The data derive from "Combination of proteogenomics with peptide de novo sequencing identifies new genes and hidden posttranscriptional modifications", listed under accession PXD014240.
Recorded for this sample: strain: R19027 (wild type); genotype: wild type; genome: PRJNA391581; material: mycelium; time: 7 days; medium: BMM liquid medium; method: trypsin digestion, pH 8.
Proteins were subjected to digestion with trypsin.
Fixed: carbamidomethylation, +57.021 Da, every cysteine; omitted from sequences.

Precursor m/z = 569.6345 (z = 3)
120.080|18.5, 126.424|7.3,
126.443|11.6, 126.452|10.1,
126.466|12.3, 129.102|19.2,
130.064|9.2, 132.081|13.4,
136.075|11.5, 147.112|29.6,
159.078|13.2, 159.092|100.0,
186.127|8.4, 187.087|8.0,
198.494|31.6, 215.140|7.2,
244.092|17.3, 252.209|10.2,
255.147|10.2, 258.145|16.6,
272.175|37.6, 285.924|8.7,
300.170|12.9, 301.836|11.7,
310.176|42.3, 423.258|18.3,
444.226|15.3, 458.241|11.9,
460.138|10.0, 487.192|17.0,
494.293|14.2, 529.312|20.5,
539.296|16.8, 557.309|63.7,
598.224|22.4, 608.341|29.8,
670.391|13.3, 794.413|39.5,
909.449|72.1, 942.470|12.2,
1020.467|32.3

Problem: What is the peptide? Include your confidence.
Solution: WLTGVIQDWNALYK
ID confidence: very high

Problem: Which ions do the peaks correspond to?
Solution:
ion	m/z
y1-H2O	129.10
imm(Y)	136.08
y1	147.11
int TG	159.08
imm(W)	159.09
int LT	215.14
int QD	244.09
int TGV	258.15
a2	272.18
b2	300.17
y2	310.18
y3	423.26
b4	458.24
int DWNA	487.19
y4	494.29
a5	529.31
b5-H2O	539.30
b5	557.31
y5	608.34
b6	670.39
y6	794.41
y7	909.45
y8-NH3	1020.47

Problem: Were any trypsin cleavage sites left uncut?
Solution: No missed sites.

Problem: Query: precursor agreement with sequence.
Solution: The calculated m/z equals 569.6349; accordingly, the error equals -0.7 ppm.

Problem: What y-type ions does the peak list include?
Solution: y1, y2, y3, y4, y5, y6 and y7.

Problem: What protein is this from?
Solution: S-adenosyl-L-methionine-dependent methyltransferase (SMACR_09155, A0A8S8ZG61), residues 203 to 216.